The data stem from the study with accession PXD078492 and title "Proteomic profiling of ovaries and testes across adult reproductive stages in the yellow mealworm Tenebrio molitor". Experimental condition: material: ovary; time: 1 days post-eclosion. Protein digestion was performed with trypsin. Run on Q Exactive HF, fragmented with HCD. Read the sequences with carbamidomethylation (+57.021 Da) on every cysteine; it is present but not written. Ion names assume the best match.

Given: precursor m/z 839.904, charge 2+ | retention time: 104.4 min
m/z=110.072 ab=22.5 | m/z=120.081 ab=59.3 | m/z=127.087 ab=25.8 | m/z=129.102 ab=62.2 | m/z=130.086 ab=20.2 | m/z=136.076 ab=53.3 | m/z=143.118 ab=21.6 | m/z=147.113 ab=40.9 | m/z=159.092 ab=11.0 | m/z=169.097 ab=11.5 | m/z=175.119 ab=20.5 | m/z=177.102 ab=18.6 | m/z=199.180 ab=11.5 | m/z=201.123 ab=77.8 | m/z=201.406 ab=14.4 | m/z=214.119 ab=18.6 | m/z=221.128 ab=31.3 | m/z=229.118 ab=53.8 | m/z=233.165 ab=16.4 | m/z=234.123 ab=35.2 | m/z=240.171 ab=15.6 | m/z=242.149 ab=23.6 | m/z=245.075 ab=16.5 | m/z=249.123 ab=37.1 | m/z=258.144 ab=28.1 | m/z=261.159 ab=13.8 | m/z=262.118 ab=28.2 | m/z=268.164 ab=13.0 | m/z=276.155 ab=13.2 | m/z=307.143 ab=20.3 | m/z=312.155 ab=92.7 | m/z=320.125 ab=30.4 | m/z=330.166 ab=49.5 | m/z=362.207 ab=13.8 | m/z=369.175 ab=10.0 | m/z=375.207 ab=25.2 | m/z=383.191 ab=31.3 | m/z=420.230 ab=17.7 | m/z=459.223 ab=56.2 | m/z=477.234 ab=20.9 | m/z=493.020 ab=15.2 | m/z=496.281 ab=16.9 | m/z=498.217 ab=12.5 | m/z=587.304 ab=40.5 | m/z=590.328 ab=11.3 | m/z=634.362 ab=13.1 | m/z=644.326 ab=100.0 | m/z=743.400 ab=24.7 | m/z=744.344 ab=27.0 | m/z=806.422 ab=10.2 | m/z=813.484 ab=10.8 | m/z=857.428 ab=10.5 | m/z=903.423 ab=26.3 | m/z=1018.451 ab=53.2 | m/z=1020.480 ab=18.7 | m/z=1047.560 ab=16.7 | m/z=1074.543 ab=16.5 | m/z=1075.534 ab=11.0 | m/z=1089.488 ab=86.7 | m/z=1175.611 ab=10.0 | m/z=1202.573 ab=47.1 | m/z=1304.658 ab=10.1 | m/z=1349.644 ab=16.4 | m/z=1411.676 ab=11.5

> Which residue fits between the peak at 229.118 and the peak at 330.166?
The match is threonine (T): gap 101.048, residue mass 101.048.

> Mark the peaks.
147.11: y1 +K
276.16: y2 +E
587.30: y5 +PDV
644.33: y6 +G
743.40: y7 +V
903.42: y8 +C
1018.45: y9 +D
1089.49: y10 +A
1202.57: y11 +L
1349.64: y12 +F
229.12: b2 +DI
330.17: b3 +T
477.23: b4 +F
129.10: y1-H2O
130.09: y1-NH3
258.14: y2-H2O
312.16: b3-H2O
459.22: b4-H2O
201.12: a2
221.13: int. TF-CO
233.17: int. FL-CO
249.12: int. TF
261.16: int. FL
362.21: int. ITF
369.18: int. VGPD
120.08: imm. F

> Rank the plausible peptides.
* DITFLADCVGPDVEK, probability 0.99
Likely interfering peptide: NFLEQADNITILCK/2 at m/z 839.93, with b2 262.12, y2 307.14, y3 420.23, y5 634.36, y10 1175.61, y11 1304.66